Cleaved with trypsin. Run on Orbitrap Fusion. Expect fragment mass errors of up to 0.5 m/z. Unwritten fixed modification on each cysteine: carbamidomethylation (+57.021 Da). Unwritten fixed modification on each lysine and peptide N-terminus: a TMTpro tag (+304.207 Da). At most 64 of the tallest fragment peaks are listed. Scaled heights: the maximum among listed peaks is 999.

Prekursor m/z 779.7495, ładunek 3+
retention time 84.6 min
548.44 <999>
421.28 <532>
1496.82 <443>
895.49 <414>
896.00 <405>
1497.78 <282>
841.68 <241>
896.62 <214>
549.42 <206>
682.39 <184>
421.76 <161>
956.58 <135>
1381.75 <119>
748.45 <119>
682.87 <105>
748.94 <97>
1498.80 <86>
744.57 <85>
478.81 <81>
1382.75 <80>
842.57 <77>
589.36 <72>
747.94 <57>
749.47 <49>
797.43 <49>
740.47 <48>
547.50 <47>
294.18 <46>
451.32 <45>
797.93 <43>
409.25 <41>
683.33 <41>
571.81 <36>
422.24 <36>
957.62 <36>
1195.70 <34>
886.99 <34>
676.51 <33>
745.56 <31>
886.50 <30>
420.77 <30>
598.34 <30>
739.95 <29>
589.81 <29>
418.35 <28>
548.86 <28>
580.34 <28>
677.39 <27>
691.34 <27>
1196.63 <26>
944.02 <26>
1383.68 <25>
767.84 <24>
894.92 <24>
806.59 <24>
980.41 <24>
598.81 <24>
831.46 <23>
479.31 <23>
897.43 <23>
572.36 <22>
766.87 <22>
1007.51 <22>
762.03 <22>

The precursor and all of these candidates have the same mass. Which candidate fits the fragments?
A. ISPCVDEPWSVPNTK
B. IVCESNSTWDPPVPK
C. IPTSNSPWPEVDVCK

Option B. Matches (b and y ions) = 3 for A, 16 for B and 2 for C.

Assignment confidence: very strong
Labelled peaks:
451.32	y1
548.44	y2
744.57	y4
841.68	y5
421.28	y5++
956.58	y6
478.81	y6++
571.81	y7++
418.35	b1
806.59	b4
1007.51	b6
1195.70	b8
598.34	b8++
1381.75	b9
691.34	b9++
1496.82	b10
748.94	b10++
797.43	b11++
895.49	b13++
944.02	b14++
589.36	b8-H2O++
682.39	b9-H2O++
739.95	b10-H2O++
886.50	b13-H2O++
745.56	y4 isotope
842.57	y5 isotope
957.62	y6 isotope
1196.63	b8 isotope
1382.75	b9 isotope
1497.78	b10 isotope